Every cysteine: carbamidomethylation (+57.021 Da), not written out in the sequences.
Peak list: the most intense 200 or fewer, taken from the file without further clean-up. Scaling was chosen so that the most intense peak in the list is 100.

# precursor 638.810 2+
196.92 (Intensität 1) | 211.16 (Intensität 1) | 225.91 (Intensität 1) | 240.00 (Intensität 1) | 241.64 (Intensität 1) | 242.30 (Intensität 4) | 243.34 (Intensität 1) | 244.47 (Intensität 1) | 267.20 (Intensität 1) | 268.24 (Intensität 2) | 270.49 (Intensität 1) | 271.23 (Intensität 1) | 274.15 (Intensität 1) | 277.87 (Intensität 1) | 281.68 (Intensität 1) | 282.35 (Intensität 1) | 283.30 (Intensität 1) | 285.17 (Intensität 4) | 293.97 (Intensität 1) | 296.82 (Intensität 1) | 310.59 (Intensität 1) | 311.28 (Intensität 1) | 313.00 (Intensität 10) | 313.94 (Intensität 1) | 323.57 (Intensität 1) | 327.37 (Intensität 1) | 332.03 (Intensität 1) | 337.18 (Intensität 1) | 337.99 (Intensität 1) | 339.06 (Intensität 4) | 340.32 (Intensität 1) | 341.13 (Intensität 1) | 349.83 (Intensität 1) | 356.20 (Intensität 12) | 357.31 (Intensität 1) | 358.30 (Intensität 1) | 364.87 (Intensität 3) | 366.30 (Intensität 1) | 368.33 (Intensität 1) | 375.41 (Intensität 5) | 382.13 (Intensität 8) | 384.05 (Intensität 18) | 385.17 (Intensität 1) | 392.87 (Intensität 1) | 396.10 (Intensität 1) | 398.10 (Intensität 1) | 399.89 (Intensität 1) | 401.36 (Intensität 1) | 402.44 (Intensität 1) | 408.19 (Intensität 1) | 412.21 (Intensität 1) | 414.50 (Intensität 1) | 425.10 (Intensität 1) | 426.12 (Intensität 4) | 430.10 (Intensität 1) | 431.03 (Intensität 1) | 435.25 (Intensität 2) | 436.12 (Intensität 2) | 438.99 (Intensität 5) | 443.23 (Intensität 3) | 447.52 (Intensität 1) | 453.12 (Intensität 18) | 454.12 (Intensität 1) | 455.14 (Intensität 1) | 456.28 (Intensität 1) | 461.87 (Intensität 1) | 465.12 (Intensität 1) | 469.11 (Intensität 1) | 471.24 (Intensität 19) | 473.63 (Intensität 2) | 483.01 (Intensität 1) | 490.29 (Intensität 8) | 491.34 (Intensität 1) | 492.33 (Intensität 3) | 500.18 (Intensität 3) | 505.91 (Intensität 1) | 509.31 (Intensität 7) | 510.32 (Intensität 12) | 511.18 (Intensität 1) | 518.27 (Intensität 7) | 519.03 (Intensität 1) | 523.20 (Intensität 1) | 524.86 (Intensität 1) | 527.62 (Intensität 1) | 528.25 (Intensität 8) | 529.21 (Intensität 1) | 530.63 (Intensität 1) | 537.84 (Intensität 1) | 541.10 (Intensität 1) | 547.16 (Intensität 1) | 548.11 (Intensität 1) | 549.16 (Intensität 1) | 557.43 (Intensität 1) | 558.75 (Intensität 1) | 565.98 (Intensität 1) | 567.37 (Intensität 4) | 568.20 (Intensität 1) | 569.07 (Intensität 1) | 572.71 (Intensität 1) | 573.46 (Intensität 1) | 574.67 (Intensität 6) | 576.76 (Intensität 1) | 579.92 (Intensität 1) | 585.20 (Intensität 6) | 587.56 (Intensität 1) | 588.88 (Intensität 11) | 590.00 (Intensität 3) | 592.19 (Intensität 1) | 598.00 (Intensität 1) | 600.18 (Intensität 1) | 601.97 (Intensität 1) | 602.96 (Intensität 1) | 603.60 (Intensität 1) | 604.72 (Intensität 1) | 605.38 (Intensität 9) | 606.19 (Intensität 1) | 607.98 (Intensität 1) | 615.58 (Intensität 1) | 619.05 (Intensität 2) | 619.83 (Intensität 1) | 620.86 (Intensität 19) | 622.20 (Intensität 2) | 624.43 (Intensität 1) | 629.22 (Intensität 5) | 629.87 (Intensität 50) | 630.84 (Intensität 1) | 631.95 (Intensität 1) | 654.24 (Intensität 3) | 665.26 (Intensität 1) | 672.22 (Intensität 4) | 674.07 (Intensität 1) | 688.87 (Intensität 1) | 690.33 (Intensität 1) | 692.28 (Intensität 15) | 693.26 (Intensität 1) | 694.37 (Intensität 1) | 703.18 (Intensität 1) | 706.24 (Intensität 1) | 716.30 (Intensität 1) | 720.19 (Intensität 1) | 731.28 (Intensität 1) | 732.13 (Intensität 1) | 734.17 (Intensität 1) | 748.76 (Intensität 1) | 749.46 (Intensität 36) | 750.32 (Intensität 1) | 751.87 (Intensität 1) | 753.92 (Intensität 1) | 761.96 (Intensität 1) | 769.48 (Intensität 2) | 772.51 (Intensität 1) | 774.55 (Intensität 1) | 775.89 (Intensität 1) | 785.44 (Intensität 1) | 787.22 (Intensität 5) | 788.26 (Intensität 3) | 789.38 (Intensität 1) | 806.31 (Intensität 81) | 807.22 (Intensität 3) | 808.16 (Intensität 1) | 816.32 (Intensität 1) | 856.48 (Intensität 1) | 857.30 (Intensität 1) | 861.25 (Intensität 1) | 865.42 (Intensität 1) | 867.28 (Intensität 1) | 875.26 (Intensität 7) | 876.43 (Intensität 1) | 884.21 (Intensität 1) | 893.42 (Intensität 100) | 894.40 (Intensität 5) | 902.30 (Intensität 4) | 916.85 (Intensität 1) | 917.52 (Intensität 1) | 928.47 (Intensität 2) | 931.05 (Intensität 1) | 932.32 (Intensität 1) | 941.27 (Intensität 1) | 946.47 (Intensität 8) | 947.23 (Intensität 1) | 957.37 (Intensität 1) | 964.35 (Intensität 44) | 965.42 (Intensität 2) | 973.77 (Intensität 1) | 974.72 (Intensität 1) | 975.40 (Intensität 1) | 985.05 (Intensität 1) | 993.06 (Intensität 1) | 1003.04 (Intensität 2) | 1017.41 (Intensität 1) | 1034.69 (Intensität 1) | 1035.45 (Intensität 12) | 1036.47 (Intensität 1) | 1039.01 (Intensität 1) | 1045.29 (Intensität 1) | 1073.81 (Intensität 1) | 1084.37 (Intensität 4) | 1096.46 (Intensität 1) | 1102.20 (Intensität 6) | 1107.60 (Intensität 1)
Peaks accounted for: {"242.30": "b3", "285.17": "a4", "313.00": "b4", "356.20": "a5", "384.05": "b5", "385.17": "b5 isotope", "443.23": "a6", "453.12": "b6-H2O", "454.12": "b6-H2O isotope", "471.24": "b6", "490.29": "y4", "491.34": "y4 isotope", "510.32": "b7-H2O", "511.18": "b7-H2O isotope", "518.27": "y11++", "528.25": "b7", "529.21": "b7 isotope", "567.37": "b8-H2O", "568.20": "b8-H2O isotope", "585.20": "b8", "605.38": "y5", "606.19": "y5 isotope", "629.87": "precursor-H2O++", "654.24": "b9-H2O", "672.22": "b9", "692.28": "y6", "693.26": "y6 isotope", "749.46": "y7", "750.32": "y7 isotope", "787.22": "b10", "806.31": "y8", "807.22": "y8 isotope", "875.26": "y9-H2O", "876.43": "y9-H2O isotope", "893.42": "y9", "894.40": "y9 isotope", "902.30": "b11", "946.47": "y10-H2O", "964.35": "y10", "965.42": "y10 isotope", "1035.45": "y11", "1036.47": "y11 isotope", "1084.37": "b13-H2O"}
Candidate: AGLAASGGSDDTVR (confidence 99%)
Calculated monoisotopic mass: 1275.6055 Da | Bonds covered: 9 of 13

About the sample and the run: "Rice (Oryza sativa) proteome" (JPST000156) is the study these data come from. This one is from Oryza sativa. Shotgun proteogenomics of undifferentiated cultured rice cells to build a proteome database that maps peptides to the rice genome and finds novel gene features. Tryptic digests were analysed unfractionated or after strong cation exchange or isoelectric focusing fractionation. Experimental condition: material: undifferentiated cultured cells; extract: tryptic digest; fraction: SCX fraction 1. Enzyme used for proteolysis: trypsin. MS instrument: LTQ Orbitrap. Fragments were measured at unit resolution, so match them within 0.5 m/z.